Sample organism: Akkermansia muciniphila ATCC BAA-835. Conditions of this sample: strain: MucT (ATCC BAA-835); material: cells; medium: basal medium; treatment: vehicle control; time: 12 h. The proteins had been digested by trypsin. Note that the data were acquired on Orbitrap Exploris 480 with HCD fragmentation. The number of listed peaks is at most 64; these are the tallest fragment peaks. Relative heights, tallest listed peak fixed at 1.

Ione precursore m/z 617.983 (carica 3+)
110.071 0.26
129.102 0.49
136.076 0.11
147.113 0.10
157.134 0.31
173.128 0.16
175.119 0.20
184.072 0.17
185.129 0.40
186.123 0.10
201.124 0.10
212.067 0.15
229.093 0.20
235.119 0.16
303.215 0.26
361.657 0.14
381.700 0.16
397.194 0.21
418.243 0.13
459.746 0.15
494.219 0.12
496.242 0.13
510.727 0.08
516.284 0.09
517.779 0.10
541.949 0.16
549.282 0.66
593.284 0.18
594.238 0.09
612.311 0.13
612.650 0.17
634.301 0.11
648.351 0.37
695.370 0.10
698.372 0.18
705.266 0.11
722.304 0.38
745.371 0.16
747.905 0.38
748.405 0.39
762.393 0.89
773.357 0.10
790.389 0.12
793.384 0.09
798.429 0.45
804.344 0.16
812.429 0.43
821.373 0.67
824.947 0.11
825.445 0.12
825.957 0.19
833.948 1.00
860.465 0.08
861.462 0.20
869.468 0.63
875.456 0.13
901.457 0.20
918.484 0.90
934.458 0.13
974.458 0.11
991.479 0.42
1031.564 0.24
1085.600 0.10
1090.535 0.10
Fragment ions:
y1: 147.113
y2: 303.215
y3: 418.243
y4: 549.282
y5: 648.351
y6: 762.393
y6 2+: 381.700
y7: 861.462
y8: 918.484
y8 2+: 459.746
y9: 1031.564
y9 2+: 516.284
y12 2+: 695.370
y14 2+: 812.429
b2: 229.093
b6: 722.304
b6 2+: 361.657
b7: 821.373
b8: 934.458
b9: 991.479
b9 2+: 496.242
y1-H2O: 129.102
y6-NH3: 745.371
y8-NH3: 901.457
b2-NH3: 212.067
b7-NH3: 804.344
b9-NH3: 974.458
a7: 793.384
precursor-NH3 3+: 612.311
internal PH: 235.119
internal PHMQ: 494.219
internal PHMQV: 593.284
imm H: 110.071
precursor-NH3 3+ M+1: 612.650
Peptide call: NNPHMQVIGVNVMDRK (confidence 99%)
Explained intensity: 59%
Bonds covered: 12 of 15
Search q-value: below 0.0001
Protein: Redoxin domain protein (Amuc_0260, B2UMF4)
Residues: 97-112